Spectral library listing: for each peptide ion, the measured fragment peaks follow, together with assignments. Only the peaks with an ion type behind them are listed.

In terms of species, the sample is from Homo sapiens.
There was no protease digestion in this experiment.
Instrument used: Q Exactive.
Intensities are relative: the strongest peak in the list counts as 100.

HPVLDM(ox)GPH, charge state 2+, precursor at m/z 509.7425
138.067=2 = y1-H2O
156.077=10 = y1
235.119=42 = b2
253.130=15 = y2
310.152=11 = y3
316.178=15 = b3-H2O
393.189=23 = y4-CH4SO
425.238=9 = int(PVLD)
457.187=22 = y4
477.740=11 = precursor-CH4SO++
544.288=18 = b5-H2O
562.300=9 = b5
572.212=13 = y5
621.300=18 = y6-CH4SO
685.297=49 = y6
702.359=7 = b7-CH4SO
748.352=9 = b7-H2O
766.355=5 = b7
784.363=22 = y7
799.413=6 = b8-CH4SO
817.421=68 = y8-CH4SO
881.414=100 = y8
Estimated probability: 0.99

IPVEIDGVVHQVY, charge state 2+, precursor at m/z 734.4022
136.075=17 = imm(Y)
169.134=57 = int(PV-CO)
182.081=18 = y1
183.149=35 = a2
197.128=46 = int(PV)
211.144=46 = b2
229.120=16 = int(VE)
281.150=21 = y2
326.172=61 = int(PVE)
439.255=36 = b4
546.267=47 = y4
594.326=63 = b11++
667.365=27 = b6
677.852=29 = y12++
916.452=27 = y8
1029.526=45 = y9
1158.570=100 = y10
1257.644=43 = y11
1354.696=30 = y12
Estimated probability: 0.99

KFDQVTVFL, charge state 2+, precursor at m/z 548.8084
132.102=24 = y1
173.129=3 = int(VT-CO)
183.114=2 = int(VT-H2O)
201.124=3 = int(VT)
219.150=5 = int(VF-CO)
244.093=3 = int(DQ)
247.144=5 = int(VF)
279.170=69 = y2
343.161=5 = int(DQV)
391.162=6 = int(FDQ)
502.234=3 = b4-NH3
519.257=13 = b4
590.332=12 = a5
600.317=3 = b5-H2O
601.300=8 = b5-NH3
618.324=27 = b5
701.361=71 = b6-H2O
719.373=42 = b6
790.446=21 = a7
800.431=26 = b7-H2O
818.441=100 = b7
937.519=4 = a8
947.497=8 = b8-H2O
965.505=14 = b8
Estimated probability: 0.99

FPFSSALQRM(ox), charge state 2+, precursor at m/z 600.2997
217.134=70 = a2
245.129=41 = b2
332.160=11 = int(PFS)
450.214=8 = y3
499.302=8 = y4-CH4SO
563.300=13 = y4
570.335=9 = y5-CH4SO
634.335=13 = y5
657.372=12 = y6-CH4SO
721.367=37 = y6
744.402=57 = y7-CH4SO
790.391=11 = y7-H2O
808.399=98 = y7
891.472=71 = y8-CH4SO
937.449=10 = y8-H2O
955.468=100 = y8
988.525=29 = y9-CH4SO
1034.519=17 = y9-H2O
1052.520=66 = y9
Estimated probability: 0.99